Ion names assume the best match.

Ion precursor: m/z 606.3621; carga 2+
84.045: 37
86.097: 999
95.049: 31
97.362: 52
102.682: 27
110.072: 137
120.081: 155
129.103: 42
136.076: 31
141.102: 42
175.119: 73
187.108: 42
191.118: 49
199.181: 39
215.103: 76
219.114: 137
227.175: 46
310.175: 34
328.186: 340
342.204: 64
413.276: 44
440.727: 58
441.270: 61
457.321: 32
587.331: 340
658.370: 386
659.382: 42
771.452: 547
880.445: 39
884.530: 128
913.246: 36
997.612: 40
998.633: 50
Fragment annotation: 175.119 y1 +R | 587.331 y5 | 658.370 y6 +A | 771.452 y7 +L | 884.530 y8 +L | 997.612 y9 +L | 215.103 b2 +VD | 328.186 b3 +L | 441.270 b4 +L | 310.175 b3-H2O | 187.108 a2 | 413.276 a4 | 199.181 internal-LL-CO | 227.175 internal-LL | 342.204 internal-DLL | 86.097 Imm-L/I
ID: VDLLLAPMLAR
How sure: firm
Elemental formula: C55H98N14O14S | Intensity explained: 77% | Backbone bonds with an ion: 6 of 10 | Precursor neutral mass: 1210.710 Da | Order taken from the database: V1-D2, P7-A10

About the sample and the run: Organism of origin: Paracoccus denitrificans SD1. The proteins had been digested by trypsin. Setup: Orbitrap Exploris 480, HCD.